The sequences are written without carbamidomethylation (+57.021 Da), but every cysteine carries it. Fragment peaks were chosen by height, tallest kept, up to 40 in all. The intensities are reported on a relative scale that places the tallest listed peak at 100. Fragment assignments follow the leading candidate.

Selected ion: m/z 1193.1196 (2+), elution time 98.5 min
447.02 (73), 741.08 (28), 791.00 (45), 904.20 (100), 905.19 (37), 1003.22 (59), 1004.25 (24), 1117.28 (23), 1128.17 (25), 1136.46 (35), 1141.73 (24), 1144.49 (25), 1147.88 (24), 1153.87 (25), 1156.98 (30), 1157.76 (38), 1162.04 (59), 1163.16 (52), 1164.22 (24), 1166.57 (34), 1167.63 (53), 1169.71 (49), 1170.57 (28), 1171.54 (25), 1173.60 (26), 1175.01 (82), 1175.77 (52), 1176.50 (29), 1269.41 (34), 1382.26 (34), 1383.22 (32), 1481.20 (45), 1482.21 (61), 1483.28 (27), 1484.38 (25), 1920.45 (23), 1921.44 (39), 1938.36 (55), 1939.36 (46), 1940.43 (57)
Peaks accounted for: none made
Assignment: unknown

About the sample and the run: The proteins had been digested by trypsin. Frag. method: CID. Fragment m/z values are accurate only to about 0.5.